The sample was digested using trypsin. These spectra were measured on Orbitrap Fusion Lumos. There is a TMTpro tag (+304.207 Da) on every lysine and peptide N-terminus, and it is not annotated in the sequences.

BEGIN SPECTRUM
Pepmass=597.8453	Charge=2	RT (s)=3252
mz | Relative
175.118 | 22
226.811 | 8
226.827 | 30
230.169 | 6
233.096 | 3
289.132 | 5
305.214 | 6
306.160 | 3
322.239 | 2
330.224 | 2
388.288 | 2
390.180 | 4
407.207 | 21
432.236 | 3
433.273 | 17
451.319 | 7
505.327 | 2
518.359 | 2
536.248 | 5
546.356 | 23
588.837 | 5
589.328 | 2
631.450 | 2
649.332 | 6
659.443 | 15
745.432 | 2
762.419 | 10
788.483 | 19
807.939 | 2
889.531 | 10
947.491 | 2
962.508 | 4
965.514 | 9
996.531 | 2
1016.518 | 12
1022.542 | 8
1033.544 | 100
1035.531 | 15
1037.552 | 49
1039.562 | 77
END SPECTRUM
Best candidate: QIIETMR
Assignment confidence: 99%
Chemical formula: C45[13C]7H92N12[15N]2O15S
Intensity explained: 33%
Bond coverage: 6 of 6
Measured neutral mass: 1193.676 Da
Residues the ladder does not order: none
Ions assigned: y(1) 175.118 | y(2)-NH3 289.132 | intact tag 305.214 | y(2) 306.160 | y(3)-NH3 390.180 | y(3) 407.207 | b(1) 433.273 | a(2) 518.359 | y(4) 536.248 | b(2) 546.356 | prec-H2O 2+ 588.837 | prec-NH3 2+ 589.328 | a(3) 631.450 | y(5) 649.332 | b(3) 659.443 | y(6) 762.419 | b(4) 788.483 | b(5) 889.531